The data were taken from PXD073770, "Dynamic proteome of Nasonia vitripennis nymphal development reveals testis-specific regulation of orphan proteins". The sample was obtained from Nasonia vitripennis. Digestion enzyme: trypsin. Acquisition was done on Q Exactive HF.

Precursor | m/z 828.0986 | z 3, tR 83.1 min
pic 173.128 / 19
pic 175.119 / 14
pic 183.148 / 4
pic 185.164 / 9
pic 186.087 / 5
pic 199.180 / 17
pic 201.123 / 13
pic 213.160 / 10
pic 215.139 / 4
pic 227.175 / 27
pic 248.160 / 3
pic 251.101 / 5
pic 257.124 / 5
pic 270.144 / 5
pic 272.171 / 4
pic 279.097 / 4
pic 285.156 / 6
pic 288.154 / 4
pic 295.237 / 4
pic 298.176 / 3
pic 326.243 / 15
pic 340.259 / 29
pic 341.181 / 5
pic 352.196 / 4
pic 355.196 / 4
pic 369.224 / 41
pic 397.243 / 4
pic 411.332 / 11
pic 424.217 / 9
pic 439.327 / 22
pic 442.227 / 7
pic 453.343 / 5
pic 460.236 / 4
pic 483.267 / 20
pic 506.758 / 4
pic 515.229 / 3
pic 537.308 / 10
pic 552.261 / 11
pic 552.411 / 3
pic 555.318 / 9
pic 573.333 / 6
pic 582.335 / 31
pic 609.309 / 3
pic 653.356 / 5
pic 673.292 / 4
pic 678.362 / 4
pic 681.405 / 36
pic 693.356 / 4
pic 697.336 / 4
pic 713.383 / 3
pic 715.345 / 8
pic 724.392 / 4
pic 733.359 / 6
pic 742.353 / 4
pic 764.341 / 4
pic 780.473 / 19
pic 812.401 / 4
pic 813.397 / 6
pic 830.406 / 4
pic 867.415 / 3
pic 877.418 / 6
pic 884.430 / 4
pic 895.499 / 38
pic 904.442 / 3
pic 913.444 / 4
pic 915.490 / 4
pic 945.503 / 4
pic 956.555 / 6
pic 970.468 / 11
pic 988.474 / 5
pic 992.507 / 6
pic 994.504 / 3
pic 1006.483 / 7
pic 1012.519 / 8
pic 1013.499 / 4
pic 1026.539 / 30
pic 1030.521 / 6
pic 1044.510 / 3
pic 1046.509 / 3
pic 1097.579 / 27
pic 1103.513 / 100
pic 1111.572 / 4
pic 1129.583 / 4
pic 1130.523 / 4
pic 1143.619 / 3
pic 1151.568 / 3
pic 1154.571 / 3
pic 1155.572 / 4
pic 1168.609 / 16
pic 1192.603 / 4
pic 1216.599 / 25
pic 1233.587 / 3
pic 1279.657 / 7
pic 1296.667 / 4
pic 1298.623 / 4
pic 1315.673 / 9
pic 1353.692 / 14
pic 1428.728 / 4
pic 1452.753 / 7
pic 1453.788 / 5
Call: SISATLC(+57.02)PTVVGQAAMDVVVNPPR (99%)
PTMs: carbamidomethylation on C7 | Protein match: alanine transaminase (A0A7M7GC84) | Position in protein: 402-425 | Neutral mass: 2481.274 Da | Order taken from the database: S1-I2, A4-T5, L6-C7, T9-V10
Fragment assignments: 369.22 is y3, 895.50 is y8, 681.41 is y6, 582.34 is y5, 1026.54 is y9, 1097.58 is y10, 483.27 is y4, 780.47 is y7, 173.13 is a2, 1168.61 is y11, 1353.69 is y13, 175.12 is y1, 201.12 is b2, 555.32 is b6-H2O, 715.35 is b7-H2O, 1012.52 is b10-H2O, 1279.66 is y12-NH3, 442.23 is b5-H2O, 1452.75 is y14, 1030.52 is b10, 733.36 is b7, 285.16 is internal VGQ, 270.14 is b3-H2O, 186.09 is internal GQ, 257.12 is internal GQA, 341.18 is b4-H2O, 272.17 is y2, 352.20 is y3-NH3, 460.24 is b5, 215.14 is internal TL, 1111.57 is b11-H2O, 1129.58 is b11, 913.44 is b9-H2O, 288.15 is b3, 1296.67 is y12, 397.24 is internal PTVV, 812.40 is b8-H2O, 830.41 is b8, 298.18 is internal PTV